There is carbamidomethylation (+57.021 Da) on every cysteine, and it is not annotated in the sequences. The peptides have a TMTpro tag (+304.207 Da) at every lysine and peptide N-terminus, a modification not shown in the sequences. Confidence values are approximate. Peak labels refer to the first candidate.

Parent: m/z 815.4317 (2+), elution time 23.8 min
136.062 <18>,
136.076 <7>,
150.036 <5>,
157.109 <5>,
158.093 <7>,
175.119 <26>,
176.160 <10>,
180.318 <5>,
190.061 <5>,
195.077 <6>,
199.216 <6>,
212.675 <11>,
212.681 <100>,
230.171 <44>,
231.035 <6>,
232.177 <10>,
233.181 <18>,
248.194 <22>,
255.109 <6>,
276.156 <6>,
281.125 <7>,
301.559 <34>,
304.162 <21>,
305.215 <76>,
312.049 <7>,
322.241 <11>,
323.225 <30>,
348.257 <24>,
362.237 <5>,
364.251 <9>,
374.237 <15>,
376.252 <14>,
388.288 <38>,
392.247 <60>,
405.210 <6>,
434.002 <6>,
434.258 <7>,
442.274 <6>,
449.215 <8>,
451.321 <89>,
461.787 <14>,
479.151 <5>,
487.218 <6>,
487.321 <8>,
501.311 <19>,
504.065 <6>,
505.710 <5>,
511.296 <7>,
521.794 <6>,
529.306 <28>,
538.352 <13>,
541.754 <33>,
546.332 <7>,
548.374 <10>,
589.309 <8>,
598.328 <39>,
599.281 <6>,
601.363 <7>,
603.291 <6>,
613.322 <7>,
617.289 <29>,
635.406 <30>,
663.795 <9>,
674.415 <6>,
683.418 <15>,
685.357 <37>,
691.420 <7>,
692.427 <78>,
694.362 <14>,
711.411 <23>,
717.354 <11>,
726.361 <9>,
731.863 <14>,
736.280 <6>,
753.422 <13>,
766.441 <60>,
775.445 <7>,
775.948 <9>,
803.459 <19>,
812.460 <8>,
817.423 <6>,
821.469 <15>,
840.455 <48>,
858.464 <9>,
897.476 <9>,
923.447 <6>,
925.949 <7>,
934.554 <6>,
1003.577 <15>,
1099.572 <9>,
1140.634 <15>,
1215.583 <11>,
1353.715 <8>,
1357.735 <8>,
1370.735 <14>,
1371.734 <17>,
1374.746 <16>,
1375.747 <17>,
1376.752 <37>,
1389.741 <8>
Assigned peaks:
451.321,y1 +K
538.352,y2 +S
635.406,y3 +P
692.427,y4 +G
821.469,y5 +E
934.554,y6 +L
392.247,b1 +S
529.306,b2 +H
674.415,y4-H2O
803.459,y5-H2O
1003.577,y7-H3PO4
1140.634,y8-H3PO4
511.296,b2-H2O
598.328,b3-H3PO4
711.411,b4-H3PO4
840.455,b5-H3PO4
897.476,b6-H3PO4
364.251,a1
501.311,a2
766.441,precursor-H3PO4++
305.215,whole tag
Best hit: SHS[+79.9663]LEGPSK (prob. 99%)
Error: +4.2 ppm
Intensity explained: 39%
Protein: Disks large-associated protein 1 (Dlgap1, Q9D415)
Location: 152-160
Precursor neutral mass: 1628.849 Da
Residues the ladder does not order: none

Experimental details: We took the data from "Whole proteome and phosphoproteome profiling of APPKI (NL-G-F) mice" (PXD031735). The origin of the sample is Mus musculus. Sample conditions: material: brain. Enzyme used for proteolysis: trypsin. These are HCD spectra acquired on Q Exactive HF.